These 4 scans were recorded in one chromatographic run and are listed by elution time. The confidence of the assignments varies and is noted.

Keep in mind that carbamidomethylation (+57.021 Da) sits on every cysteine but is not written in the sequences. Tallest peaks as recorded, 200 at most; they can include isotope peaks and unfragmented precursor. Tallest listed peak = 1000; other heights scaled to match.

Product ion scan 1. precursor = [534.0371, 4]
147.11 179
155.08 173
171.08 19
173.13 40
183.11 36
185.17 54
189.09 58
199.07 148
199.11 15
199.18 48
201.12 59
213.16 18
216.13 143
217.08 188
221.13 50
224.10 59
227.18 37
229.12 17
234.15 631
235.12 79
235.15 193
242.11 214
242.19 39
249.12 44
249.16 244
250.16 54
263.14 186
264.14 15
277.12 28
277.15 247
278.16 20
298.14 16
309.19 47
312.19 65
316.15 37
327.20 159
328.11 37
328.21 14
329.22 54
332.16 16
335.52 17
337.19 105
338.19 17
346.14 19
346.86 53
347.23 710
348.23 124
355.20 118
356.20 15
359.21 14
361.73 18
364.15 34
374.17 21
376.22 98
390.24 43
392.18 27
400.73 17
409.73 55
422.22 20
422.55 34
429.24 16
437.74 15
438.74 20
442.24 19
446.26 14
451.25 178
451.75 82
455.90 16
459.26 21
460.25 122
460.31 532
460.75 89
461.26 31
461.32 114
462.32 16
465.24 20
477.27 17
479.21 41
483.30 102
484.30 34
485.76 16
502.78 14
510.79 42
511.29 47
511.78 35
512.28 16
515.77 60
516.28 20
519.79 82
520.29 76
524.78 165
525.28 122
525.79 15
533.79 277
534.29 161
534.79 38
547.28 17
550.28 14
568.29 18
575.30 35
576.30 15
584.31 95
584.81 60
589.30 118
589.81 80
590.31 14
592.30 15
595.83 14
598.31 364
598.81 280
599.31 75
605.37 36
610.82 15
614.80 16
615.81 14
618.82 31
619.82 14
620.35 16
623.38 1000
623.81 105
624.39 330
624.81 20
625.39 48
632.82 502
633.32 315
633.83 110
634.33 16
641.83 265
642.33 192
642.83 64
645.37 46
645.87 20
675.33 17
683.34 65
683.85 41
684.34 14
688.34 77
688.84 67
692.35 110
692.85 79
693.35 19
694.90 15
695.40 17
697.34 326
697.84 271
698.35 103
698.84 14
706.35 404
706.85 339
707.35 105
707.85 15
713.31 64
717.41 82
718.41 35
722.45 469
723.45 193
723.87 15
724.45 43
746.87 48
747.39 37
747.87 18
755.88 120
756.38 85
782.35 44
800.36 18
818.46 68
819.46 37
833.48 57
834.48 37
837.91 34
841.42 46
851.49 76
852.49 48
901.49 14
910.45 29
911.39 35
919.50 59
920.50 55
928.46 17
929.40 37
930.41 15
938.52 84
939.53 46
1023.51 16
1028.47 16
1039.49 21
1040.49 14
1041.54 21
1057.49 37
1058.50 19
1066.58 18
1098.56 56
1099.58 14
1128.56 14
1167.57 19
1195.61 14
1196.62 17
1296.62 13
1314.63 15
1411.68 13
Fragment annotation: none made
Call: unidentified

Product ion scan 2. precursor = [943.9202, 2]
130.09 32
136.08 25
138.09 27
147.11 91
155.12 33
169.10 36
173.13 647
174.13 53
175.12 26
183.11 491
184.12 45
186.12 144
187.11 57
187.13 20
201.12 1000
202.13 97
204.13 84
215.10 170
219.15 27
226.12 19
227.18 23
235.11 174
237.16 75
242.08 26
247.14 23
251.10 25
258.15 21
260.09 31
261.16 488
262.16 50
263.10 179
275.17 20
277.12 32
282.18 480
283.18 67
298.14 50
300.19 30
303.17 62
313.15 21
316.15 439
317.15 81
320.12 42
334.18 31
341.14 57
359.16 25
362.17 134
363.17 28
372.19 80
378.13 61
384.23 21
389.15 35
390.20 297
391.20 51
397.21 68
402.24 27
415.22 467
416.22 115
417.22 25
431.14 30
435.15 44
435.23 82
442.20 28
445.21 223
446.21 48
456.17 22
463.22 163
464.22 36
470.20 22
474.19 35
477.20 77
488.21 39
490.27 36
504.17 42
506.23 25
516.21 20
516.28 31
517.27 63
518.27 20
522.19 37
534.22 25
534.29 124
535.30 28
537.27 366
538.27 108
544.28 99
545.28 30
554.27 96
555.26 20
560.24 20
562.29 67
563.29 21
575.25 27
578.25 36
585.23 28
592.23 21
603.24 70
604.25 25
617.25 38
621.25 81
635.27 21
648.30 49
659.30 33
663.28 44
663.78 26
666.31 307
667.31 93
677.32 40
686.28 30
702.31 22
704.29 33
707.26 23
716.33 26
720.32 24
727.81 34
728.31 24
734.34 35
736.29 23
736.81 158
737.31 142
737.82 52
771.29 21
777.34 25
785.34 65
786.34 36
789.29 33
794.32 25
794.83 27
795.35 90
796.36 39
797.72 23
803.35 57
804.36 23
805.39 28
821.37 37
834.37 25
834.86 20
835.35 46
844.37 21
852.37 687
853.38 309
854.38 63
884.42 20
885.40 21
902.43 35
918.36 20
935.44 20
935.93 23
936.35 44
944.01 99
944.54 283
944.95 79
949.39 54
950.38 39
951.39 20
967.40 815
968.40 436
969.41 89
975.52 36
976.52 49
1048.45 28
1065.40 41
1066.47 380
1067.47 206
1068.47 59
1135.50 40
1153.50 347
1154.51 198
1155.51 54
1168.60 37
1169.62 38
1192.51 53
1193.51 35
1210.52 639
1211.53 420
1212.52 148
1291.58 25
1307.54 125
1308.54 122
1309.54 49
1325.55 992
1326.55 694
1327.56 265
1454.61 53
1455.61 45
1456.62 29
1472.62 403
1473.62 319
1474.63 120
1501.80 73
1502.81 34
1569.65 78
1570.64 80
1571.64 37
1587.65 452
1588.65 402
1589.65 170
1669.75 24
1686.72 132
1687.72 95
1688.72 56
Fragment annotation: none made
Call: not identified

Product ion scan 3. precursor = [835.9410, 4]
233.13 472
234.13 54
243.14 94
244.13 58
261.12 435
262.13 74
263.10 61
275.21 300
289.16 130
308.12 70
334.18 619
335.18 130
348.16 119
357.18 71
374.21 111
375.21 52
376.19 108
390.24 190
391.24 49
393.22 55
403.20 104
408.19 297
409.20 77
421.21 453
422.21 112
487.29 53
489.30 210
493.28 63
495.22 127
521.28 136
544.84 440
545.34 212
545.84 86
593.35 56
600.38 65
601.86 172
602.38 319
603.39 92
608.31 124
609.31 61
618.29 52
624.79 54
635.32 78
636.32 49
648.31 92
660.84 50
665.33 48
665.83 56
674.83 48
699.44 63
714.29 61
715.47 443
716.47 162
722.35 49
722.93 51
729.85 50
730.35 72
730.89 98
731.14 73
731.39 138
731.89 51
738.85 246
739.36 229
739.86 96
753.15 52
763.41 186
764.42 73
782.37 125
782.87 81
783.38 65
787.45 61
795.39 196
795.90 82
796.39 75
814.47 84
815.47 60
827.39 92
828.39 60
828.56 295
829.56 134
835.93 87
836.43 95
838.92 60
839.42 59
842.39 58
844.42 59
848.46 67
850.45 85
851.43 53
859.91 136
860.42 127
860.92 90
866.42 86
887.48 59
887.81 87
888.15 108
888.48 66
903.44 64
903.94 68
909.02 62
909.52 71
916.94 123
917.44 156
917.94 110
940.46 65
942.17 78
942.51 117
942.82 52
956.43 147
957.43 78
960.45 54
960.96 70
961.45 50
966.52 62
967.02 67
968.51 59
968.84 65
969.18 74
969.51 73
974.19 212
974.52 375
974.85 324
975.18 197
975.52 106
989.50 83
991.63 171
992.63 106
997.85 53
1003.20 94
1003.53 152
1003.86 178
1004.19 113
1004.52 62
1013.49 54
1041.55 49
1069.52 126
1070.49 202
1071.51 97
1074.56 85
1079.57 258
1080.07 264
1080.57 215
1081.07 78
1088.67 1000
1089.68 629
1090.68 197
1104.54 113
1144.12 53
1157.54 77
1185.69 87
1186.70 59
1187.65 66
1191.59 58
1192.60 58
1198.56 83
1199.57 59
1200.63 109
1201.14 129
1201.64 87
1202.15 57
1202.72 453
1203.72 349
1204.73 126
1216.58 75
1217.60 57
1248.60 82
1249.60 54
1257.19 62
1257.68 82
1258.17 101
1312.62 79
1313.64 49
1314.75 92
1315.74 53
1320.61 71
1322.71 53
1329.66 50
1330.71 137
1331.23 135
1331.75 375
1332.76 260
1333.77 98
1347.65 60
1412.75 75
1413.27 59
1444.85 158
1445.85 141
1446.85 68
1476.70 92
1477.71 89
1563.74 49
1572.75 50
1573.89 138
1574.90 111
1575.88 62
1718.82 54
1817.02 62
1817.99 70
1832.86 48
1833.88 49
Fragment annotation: none made
Call: no peptide assigned

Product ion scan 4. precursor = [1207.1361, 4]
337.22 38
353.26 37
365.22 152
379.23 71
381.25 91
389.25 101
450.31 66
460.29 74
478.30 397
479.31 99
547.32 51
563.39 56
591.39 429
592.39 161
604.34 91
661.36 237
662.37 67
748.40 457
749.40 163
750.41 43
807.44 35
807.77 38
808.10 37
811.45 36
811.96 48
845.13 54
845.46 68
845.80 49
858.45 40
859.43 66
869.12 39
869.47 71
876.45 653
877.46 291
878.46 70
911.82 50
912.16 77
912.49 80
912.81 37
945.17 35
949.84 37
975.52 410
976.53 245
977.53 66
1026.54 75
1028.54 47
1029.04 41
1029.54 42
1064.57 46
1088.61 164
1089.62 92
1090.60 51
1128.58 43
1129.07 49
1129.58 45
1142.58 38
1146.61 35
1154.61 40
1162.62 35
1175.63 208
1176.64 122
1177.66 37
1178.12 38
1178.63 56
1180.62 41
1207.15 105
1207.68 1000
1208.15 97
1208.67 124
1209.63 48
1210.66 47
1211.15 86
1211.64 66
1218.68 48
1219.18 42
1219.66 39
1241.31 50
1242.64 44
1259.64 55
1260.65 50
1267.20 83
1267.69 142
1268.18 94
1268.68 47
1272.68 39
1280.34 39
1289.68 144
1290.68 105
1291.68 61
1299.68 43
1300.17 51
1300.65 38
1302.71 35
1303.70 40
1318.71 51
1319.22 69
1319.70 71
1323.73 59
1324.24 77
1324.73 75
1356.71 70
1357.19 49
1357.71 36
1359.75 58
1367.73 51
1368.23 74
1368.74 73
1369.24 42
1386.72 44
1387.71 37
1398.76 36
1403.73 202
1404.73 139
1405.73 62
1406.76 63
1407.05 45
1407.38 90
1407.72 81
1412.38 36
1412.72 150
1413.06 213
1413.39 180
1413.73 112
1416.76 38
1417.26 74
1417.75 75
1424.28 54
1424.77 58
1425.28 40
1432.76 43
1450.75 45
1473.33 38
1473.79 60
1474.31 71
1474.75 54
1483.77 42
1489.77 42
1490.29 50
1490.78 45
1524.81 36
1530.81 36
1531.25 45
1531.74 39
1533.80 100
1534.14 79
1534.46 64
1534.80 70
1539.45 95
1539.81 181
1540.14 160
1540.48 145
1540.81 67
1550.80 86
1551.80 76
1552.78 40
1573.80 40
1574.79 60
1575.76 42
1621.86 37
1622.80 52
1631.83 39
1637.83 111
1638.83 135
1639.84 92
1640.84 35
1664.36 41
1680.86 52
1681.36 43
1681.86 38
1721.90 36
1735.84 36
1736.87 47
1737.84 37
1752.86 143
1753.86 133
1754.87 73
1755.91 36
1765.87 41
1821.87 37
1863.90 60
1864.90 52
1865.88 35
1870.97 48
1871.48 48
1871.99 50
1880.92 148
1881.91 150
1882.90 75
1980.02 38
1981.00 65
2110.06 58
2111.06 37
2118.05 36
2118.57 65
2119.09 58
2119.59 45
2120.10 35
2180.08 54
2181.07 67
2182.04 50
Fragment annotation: none made
Call: unassigned

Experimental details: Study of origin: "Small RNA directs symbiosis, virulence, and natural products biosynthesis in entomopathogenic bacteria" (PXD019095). The sample originates from Photorhabdus laumondii. The peptides result from digestion with trypsin. Spectrometer: Q Exactive.